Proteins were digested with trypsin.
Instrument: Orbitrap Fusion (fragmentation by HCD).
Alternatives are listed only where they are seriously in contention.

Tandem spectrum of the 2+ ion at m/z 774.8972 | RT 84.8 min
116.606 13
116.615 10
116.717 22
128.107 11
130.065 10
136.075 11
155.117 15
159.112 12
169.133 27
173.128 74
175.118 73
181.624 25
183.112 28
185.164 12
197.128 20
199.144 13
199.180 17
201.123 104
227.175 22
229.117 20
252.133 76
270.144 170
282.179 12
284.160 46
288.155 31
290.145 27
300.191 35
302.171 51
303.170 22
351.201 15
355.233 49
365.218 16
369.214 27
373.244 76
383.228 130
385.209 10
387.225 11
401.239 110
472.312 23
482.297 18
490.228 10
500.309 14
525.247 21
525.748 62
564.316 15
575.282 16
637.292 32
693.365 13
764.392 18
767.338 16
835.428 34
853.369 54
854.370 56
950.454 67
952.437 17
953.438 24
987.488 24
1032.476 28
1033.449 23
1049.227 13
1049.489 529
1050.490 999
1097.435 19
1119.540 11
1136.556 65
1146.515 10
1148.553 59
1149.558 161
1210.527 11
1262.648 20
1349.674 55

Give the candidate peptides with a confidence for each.
VTSIVPVSEFAEDR (secure, 99%)

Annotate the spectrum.
a2 173.13
y1 175.12
b2-H2O 183.11
b2 201.12
b3-H2O 270.14
internal SIV-H2O 282.18
internal PVS 284.16
b3 288.16
y2 290.15
internal SIV 300.19
internal TSI 302.17
a4 373.24
b4-H2O 383.23
b4 401.24
a5 472.31
b5-H2O 482.30
y4 490.23
b5 500.31
y9²⁺ 525.25
y5 637.29
y7 853.37
y7 iso1 854.37
y8 952.44
y9 1049.49
y10 1148.55

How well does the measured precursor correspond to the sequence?
Compared with the calculated m/z (774.8988), the error amounts to -2.1 ppm.

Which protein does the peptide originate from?
DNA gyrase subunit A, chloroplastic/mitochondrial (GYRA, Q9CAF6), residues 693 to 706; number of other genes with the same peptide: 1.

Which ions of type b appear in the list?
b2, b3, b4 and b5.

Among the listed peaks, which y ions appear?
y1, y2, y4, y5, y7, y8, y9 and y10.